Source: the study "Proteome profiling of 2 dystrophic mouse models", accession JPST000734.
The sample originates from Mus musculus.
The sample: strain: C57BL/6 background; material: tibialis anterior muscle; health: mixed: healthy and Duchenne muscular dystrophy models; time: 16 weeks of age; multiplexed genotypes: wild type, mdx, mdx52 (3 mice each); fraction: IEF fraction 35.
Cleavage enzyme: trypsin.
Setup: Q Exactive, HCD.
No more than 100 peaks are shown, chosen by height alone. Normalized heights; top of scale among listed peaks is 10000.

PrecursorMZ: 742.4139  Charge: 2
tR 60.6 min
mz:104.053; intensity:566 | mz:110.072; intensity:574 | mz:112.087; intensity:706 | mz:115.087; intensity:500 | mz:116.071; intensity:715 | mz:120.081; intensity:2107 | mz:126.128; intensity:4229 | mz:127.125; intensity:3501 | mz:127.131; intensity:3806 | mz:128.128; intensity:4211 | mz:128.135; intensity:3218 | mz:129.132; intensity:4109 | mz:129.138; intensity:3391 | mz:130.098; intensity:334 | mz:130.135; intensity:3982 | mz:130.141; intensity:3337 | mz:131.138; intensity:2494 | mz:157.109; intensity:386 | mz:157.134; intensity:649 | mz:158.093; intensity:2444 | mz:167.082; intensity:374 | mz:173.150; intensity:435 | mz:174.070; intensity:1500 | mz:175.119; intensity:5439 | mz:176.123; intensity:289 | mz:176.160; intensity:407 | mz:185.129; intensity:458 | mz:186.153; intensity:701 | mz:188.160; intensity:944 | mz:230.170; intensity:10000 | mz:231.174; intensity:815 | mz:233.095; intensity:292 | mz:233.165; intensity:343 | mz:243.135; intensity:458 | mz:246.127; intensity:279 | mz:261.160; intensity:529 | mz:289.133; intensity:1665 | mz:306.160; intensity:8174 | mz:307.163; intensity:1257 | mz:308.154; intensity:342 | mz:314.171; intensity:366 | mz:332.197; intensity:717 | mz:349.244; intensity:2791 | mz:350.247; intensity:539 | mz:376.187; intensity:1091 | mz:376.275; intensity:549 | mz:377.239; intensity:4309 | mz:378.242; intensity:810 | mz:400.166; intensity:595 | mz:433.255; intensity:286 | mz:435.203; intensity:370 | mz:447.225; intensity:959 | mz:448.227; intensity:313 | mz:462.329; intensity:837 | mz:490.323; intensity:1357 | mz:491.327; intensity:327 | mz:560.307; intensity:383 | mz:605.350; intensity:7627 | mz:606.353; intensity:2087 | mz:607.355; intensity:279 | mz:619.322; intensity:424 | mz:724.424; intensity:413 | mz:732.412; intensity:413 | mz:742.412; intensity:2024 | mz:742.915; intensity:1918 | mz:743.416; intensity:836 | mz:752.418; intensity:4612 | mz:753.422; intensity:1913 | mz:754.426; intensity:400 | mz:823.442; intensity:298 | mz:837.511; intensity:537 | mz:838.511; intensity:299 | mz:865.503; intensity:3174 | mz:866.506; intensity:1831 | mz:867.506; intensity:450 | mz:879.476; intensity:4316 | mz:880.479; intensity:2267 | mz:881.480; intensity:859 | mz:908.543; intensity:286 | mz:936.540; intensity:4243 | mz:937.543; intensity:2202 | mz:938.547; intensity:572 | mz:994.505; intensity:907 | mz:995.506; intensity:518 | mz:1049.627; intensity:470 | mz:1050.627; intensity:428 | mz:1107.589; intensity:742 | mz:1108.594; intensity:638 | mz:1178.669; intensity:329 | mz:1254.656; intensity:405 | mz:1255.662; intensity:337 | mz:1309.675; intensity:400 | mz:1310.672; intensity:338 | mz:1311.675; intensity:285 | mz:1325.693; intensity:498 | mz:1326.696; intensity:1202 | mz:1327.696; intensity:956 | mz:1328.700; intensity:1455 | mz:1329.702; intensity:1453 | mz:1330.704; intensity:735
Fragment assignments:
y1	175.119
y2	306.160
y3	435.203
y5	619.322
y6	732.412
y7	879.476
y8	994.505
y9	1107.589
b1	377.239
b2	490.323
b3	605.350
b4	752.418
b5	865.503
b6	936.540
b7	1049.627
b8	1178.669
y1-H2O	157.109
y1-NH3	158.093
y2-NH3	289.133
a1	349.244
a2	462.329
a4	724.424
a5	837.511
a6	908.543
p²⁺	742.412
internal LA-CO	157.134
internal LA	185.129
internal FL-CO	233.165
internal IE	243.135
internal FL	261.160
internal AIE	314.171
internal FLA	332.197
internal IDF	376.187
internal DFLA	447.225
imm. M	104.053
imm. R-NH3	112.087
imm. F	120.081
tag ion	230.170
tag reporter	126.128
tag reporter	127.125
tag reporter	127.131
tag reporter	128.128
tag reporter	128.135
tag reporter	129.132
tag reporter	129.138
tag reporter	130.135
tag reporter	130.141
tag reporter	131.138
y1 M+1	176.123
tag ion M+1	231.174
y2 M+1	307.163
a1 M+1	350.247
b1 M+1	378.242
internal DFLA M+1	448.227
b2 M+1	491.327
b3 M+1	606.353
b3 M+2	607.355
p²⁺ M+1	742.915
p²⁺ M+2	743.416
b4 M+1	753.422
b4 M+2	754.426
a5 M+1	838.511
b5 M+1	866.506
b5 M+2	867.506
y7 M+1	880.479
y7 M+2	881.480
b6 M+1	937.543
b6 M+2	938.547
y8 M+1	995.506
b7 M+1	1050.627
y9 M+1	1108.594
Best hit: (tmt)-FIDFLAIEMR [0.99]
Modified residues: a TMT 6/10/11-plex tag on the N-terminus; Calculated monoisotopic mass: 1482.8108 Da; Precursor error: +1.7 ppm; Intensity explained: 89%; Taxon: Mus musculus; Measured neutral mass: 1482.813 Da; Order not fixed by the main ion series: none